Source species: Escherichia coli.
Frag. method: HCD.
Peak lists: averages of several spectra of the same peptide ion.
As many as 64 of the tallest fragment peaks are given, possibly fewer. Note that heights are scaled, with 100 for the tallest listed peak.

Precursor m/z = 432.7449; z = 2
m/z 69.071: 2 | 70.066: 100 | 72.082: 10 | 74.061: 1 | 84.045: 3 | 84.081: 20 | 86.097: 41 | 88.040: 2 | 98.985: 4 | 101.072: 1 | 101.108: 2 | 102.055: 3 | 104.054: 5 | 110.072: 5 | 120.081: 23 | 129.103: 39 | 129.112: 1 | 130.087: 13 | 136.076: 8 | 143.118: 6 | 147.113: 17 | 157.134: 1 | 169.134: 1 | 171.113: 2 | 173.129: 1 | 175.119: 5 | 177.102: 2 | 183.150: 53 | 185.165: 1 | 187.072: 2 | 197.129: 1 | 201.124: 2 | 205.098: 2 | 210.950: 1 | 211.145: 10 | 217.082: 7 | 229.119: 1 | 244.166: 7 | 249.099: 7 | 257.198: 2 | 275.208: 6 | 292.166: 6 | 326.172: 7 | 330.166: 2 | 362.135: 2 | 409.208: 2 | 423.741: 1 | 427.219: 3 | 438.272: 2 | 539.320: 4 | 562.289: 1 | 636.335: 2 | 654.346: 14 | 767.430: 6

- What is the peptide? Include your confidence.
  PIDTYKK (0.99)

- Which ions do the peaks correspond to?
  - 70.066: Imm-P
- 183.150: a_2
- 86.097: Imm-L/I
- 129.103: y_1-H2O
- 84.081: Imm-K-NH3
- 147.113: y_1
- 654.346: y_5
- 130.087: y_1-NH3
- 211.145: b_2
- 136.076: Imm-Y
- 326.172: b_3
- 217.082: int(DT)
- 292.166: int(YK)
- 275.208: y_2
- 767.430: y_6
- 539.320: y_4
- 427.219: b_4
- 330.166: int(IDT)
- 409.208: b_4-H2O
- 636.335: y_5-H2O
- 438.272: y_3
- 101.108: Imm-K
- 201.124: int(ID-CO)
- 257.198: y_2-H2O
- 88.040: Imm-D
- 229.119: int(ID)
- 423.741: p-H2O++
- 74.061: Imm-T

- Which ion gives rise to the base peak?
  The peak at m/z 70.066 is assigned to Imm-P, which represents the immonium ion of proline.

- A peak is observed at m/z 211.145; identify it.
  The ion observed at m/z 211.145 is b_2. It represents the first 2 residues (PI), charge 1+.

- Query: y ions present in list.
  y1, y2, y3, y4, y5 and y6.

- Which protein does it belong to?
  Ribonucleoside-diphosphate reductase 1 subunit alpha (nrdA, P00452), residues 579 to 585.